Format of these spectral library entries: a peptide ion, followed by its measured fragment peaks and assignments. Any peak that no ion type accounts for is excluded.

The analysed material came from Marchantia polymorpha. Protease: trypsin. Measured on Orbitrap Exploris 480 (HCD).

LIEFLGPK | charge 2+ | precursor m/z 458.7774
mz: 120.081, int: 0.36 (Imm-F)
mz: 127.086, int: 0.25 (internal-GP-CO)
mz: 129.102, int: 0.25 (y1-H2O)
mz: 130.086, int: 0.07 (y1-NH3)
mz: 147.113, int: 0.13 (y1)
mz: 155.081, int: 0.12 (internal-GP)
mz: 199.180, int: 0.82 (a2)
mz: 215.139, int: 0.08 (internal-IE-CO)
mz: 227.175, int: 0.13 (b2)
mz: 243.134, int: 0.06 (internal-IE)
mz: 244.165, int: 0.30 (y2)
mz: 277.118, int: 0.07 (internal-EF)
mz: 301.186, int: 0.47 (y3)
mz: 414.269, int: 0.19 (y4)
mz: 561.339, int: 0.21 (y5)
mz: 672.371, int: 0.20 (y6-H2O)
mz: 690.381, int: 1.00 (y6)
mz: 803.464, int: 0.29 (y7)
Match confidence: 0.99

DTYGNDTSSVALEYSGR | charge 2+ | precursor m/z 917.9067
mz: 136.076, int: 1.00 (Imm-Y)
mz: 175.119, int: 0.07 (y1)
mz: 189.087, int: 0.12 (a2)
mz: 199.071, int: 0.06 (b2-H2O)
mz: 217.082, int: 0.14 (b2)
mz: 221.092, int: 0.06 (internal-YG)
mz: 232.140, int: 0.09 (y2)
mz: 287.099, int: 0.05 (internal-GND)
mz: 319.172, int: 0.22 (y3)
mz: 335.135, int: 0.08 (internal-YGN)
mz: 362.134, int: 0.18 (b3-H2O)
mz: 388.145, int: 0.04 (internal-GNDT)
mz: 437.166, int: 0.06 (b4)
mz: 450.162, int: 0.11 (internal-YGND)
mz: 482.235, int: 0.44 (y4)
mz: 533.198, int: 0.04 (b5-H2O)
mz: 534.181, int: 0.04 (b5-NH3)
mz: 551.209, int: 0.07 (b5)
mz: 611.278, int: 0.45 (y5)
mz: 666.237, int: 0.04 (b6)
mz: 724.362, int: 0.38 (y6)
mz: 750.256, int: 0.05 (b7-NH3)
mz: 795.398, int: 0.85 (y7)
mz: 894.467, int: 0.29 (y8)
mz: 981.499, int: 0.49 (y9)
mz: 1068.530, int: 0.69 (y10)
mz: 1169.578, int: 0.54 (y11)
mz: 1266.596, int: 0.05 (y12-H2O)
mz: 1284.605, int: 0.41 (y12)
mz: 1381.626, int: 0.05 (y13-NH3)
mz: 1398.647, int: 0.26 (y13)
mz: 1437.658, int: 0.05 (y14-H2O)
mz: 1438.646, int: 0.09 (y14-NH3)
mz: 1455.669, int: 0.54 (y14)
mz: 1618.732, int: 0.06 (y15)
Match confidence: 0.99

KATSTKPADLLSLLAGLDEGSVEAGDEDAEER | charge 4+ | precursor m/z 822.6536
mz: 171.112, int: 0.19 (internal-GL)
mz: 175.119, int: 0.16 (y1)
mz: 187.071, int: 0.10 (internal-AD)
mz: 201.123, int: 0.12 (internal-LS)
mz: 229.118, int: 0.16 (internal-DL)
mz: 245.076, int: 0.23 (internal-DE)
mz: 300.155, int: 0.40 (internal-ADL)
mz: 302.097, int: 0.10 (internal-DEG)
mz: 304.161, int: 0.17 (y2)
mz: 413.239, int: 0.11 (internal-ADLL)
mz: 433.204, int: 0.09 (y3)
mz: 504.240, int: 0.26 (y4)
mz: 598.337, int: 0.10 (b12-H2O++)
mz: 607.341, int: 0.14 (b12++)
mz: 617.363, int: 0.11 (b6)
mz: 619.267, int: 0.20 (y5)
mz: 654.879, int: 0.14 (b13-H2O++)
mz: 663.883, int: 0.27 (b13++)
mz: 720.425, int: 0.25 (b14++)
mz: 748.309, int: 0.27 (y6)
mz: 755.944, int: 0.20 (b15++)
mz: 784.455, int: 0.36 (b16++)
mz: 840.997, int: 0.15 (b17++)
mz: 863.336, int: 0.24 (y7)
mz: 898.510, int: 0.19 (b18++)
mz: 920.357, int: 1.00 (y8)
mz: 991.395, int: 0.74 (y9)
mz: 1026.053, int: 0.21 (b21-H2O++)
mz: 1102.426, int: 0.17 (y10-H2O)
mz: 1120.436, int: 0.73 (y10)
mz: 1219.504, int: 0.15 (y11)
mz: 1363.560, int: 0.09 (y13)
Match confidence: 0.99